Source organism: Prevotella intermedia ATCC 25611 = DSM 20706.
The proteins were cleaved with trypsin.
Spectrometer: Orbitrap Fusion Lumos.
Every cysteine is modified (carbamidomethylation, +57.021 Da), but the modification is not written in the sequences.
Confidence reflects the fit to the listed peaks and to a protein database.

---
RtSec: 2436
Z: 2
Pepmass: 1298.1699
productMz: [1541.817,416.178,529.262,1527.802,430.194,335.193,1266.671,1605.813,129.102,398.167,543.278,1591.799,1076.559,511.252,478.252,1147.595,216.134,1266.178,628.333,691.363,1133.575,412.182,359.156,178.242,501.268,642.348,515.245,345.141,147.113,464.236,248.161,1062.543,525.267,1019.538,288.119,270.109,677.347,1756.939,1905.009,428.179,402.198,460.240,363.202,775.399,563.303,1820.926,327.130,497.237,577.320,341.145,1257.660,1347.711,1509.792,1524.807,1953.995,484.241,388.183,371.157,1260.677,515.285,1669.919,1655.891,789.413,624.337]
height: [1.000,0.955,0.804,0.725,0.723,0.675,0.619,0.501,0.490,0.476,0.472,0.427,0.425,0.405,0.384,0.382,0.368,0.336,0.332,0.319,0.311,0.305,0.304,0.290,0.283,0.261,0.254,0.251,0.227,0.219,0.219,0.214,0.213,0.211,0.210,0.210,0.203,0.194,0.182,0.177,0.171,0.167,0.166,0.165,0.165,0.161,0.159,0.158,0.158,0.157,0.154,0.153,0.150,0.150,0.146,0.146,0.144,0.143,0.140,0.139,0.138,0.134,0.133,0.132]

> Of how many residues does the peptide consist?
The peptide is 26 residues long.

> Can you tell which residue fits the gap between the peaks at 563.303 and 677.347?
The gap comes to 114.044. The residue that fits is asparagine (N), residue mass 114.043.

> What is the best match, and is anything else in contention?
GSEAAIVFSKPMTITGGGTLNVESTK
Match confidence: 98%

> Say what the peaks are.
* 129.102 = y1-H2O
* 147.113 = y1
* 248.161 = y2
* 270.109 = int. SEA-H2O
* 288.119 = int. SEA
* 327.130 = b4-H2O
* 335.193 = y3
* 345.141 = b4
* 359.156 = int. SEAA
* 363.202 = int. FSK
* 388.183 = a5
* 398.167 = b5-H2O
* 416.178 = b5
* 430.194 = int. NVES
* 464.236 = y4
* 501.268 = a6
* 511.252 = b6-H2O
* 529.262 = b6
* 563.303 = y5
* 628.333 = b7
* 677.347 = y6
* 775.399 = b8
* 1062.543 = y11
* 1605.813 = y16

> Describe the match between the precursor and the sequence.
Using the theoretical m/z of 1298.1704, one obtains an error of -0.4 ppm.

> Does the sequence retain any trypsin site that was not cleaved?
No, none.

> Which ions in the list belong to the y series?
y1, y2, y3, y4, y5, y6, y11 and y16.

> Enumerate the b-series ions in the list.
b4, b5, b6, b7 and b8.